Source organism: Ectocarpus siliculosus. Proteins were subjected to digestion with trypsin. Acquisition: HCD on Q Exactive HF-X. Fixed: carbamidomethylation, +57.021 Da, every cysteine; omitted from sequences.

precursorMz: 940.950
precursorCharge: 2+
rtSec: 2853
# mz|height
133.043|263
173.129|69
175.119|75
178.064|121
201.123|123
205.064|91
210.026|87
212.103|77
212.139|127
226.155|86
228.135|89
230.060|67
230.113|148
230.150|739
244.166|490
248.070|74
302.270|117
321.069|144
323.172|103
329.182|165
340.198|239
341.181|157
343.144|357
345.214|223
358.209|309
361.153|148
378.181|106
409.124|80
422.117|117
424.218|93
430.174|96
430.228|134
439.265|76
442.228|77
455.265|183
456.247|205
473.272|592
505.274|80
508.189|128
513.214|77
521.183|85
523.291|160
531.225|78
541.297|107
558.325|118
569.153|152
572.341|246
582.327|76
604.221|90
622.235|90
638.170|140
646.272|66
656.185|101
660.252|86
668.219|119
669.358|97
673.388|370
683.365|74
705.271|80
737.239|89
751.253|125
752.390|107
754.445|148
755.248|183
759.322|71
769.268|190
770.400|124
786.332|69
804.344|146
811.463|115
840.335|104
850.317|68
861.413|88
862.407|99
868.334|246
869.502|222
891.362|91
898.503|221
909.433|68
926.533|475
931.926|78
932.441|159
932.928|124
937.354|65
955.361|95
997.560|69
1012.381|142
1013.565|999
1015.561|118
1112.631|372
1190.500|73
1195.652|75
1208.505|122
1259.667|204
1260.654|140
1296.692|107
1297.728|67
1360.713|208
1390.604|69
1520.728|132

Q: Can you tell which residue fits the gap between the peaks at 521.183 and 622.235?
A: They sit 101.052 apart, and that matches threonine (T) (residue mass 101.048).

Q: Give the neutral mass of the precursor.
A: 1879.885 Da, i.e. (m/z − 1.00728) × 2.

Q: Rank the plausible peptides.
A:
* LSCCTM[Oxidation]VSGPVTVQTKP [confident, 99%]

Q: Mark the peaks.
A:
1013.565: y(10)
230.150: int TK
473.272: y(4)
244.166: y(2)
926.533: y(9)
1112.631: y(11)
673.388: y(6)
343.144: b(3)-H2O
358.209: int QTK
133.043: immonium C(cam)
868.334: b(7)
572.341: y(5)
340.198: int QTK-H2O
345.214: y(3)
869.502: y(8)
1360.713: y(13)
456.247: y(4)-NH3
1259.667: y(12)
769.268: b(6)
455.265: y(4)-H2O
329.182: int TVQ
932.441: precursor-NH3^2+
341.181: int VSGP
569.153: int CCTM[Oxidation]
230.113: int QT
754.445: y(7)-H2O
361.153: b(3)
321.069: int CC
1012.381: b(9)
430.228: int TVQT
1520.728: y(14)
508.189: int CTM[Oxidation]V
212.139: int TK-H2O
751.253: b(6)-H2O
201.123: b(2)
1208.505: b(11)
422.117: int CCT
840.335: a(7)
955.361: b(8)
604.221: b(5)-H2O
622.235: b(5)
228.135: int VQ
226.155: y(2)-H2O
521.183: b(4)
705.271: b(6)-CH4SO
409.124: int CTM[Oxidation]
212.103: int QT-H2O
248.070: int SC
1190.500: b(11)-H2O
1390.604: b(13)-H2O
173.129: a(2)
850.317: b(7)-H2O
230.060: int SC-H2O
937.354: b(8)-H2O

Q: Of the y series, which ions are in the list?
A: y2, y3, y4, y5, y6, y8, y9, y10, y11, y12, y13 and y14.

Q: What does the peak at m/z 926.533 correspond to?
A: The peak at m/z 926.533 comes from y(9), that is, the last 9 residues (GPVTVQTKP), charge 1+.

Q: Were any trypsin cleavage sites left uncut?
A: There are none.

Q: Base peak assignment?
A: m/z 1013.565 is due to y(10), that is, the last 10 residues (SGPVTVQTKP), charge 1+.